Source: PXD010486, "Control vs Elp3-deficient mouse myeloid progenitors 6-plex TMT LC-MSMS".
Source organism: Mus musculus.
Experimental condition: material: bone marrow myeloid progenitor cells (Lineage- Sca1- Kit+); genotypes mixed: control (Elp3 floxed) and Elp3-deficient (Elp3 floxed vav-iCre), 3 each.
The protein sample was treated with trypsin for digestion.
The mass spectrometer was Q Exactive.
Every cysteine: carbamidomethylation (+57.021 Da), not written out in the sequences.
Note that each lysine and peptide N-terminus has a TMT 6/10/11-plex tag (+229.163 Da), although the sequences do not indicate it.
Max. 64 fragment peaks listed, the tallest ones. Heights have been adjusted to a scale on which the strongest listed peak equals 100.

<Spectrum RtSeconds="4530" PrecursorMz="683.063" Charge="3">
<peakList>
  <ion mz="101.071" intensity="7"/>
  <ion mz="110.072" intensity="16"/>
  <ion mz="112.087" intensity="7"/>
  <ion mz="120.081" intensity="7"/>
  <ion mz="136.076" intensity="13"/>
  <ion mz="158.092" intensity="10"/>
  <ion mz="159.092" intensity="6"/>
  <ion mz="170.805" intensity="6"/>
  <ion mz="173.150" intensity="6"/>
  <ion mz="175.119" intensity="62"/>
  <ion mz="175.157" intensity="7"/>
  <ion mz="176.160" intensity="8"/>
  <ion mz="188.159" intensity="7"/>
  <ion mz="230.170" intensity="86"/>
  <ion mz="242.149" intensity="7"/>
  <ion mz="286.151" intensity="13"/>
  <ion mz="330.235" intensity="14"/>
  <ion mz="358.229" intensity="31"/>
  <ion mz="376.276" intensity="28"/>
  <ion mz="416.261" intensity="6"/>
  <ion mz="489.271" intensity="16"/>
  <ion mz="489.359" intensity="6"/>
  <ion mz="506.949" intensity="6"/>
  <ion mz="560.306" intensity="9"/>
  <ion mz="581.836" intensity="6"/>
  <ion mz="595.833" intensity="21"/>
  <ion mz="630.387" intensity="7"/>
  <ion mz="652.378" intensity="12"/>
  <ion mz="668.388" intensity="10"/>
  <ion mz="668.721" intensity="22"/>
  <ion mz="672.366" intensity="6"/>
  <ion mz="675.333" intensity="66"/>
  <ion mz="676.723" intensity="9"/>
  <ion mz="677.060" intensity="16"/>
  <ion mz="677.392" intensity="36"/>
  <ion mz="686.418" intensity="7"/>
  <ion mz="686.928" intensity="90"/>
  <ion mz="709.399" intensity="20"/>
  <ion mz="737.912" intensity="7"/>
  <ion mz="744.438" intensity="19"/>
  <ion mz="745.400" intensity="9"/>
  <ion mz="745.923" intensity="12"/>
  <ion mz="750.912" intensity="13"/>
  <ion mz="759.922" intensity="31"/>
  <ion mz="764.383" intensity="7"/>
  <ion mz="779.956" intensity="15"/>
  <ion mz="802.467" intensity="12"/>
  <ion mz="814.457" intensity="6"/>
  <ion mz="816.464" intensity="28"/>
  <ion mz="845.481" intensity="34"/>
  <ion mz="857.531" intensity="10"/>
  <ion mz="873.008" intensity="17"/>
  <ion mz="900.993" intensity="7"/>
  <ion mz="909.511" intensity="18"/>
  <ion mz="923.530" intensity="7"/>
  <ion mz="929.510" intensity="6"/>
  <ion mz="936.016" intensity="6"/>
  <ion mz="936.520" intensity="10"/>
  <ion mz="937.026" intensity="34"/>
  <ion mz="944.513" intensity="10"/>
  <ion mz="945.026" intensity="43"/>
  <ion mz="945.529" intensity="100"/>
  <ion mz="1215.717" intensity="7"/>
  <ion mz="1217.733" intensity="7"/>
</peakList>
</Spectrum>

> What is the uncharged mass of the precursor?
2046.167 Da, calculated as (m/z − 1.00728) × 3.

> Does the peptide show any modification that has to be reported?
None.

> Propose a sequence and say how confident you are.
#1 QMADTGKLNTLLQR (almost certain, 99%)

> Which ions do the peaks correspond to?
y10++ 686.928
intact tag 230.170
b4 675.333
y1 175.119
precursor-NH3+++ 677.392
b13++ 937.026
y13++ 845.481
b1 358.229
b10++ 759.922
b11++ 816.464
b7++ 595.833
b9++ 709.399
y6 744.438
b12++ 873.008
b2 489.271
precursor-H2O+++ 677.060
y12++ 779.956
a1 330.235
y2-NH3 286.151
b10-H2O++ 750.912
b8++ 652.378
y1-NH3 158.092
y7 857.531
b3 560.306
imm R-NH3 112.087
internal LQ 242.149
y5 630.387
imm Q 101.071
y3 416.261

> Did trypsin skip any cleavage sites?
Yes, 1: after K7.